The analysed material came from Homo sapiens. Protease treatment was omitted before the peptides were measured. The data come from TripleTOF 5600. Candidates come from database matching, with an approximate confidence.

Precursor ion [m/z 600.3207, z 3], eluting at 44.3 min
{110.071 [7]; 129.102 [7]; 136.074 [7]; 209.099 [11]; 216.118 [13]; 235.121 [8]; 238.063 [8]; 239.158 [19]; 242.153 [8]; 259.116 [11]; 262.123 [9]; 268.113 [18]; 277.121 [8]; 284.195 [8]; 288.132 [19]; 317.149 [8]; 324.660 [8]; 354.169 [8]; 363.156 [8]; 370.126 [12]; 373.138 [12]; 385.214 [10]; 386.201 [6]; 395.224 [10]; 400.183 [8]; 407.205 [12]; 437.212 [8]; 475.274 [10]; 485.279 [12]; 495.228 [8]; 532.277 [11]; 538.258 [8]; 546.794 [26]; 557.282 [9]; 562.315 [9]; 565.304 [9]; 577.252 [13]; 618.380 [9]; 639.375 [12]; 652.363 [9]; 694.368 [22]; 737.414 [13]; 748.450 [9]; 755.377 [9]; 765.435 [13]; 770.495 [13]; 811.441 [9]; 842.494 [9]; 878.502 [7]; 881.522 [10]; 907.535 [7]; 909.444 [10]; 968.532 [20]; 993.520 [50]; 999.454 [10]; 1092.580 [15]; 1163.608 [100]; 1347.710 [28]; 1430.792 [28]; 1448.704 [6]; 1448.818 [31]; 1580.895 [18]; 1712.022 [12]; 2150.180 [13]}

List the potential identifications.
DSRVVHAVEVALATFNA
Posterior probability: 0.99
Lower-ranked matches: -

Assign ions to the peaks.
110.071 is Imm-H, 284.195 is int. VAL, 437.212 is int. HAVE, 546.794 is b10^2+, 557.282 is b5, 694.368 is b6, 842.494 is y16^2+, 993.520 is b9, 1092.580 is b10, 1163.608 is b11, 1347.710 is b13, 1430.792 is b14-18, 1448.818 is b14

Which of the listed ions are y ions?
y16.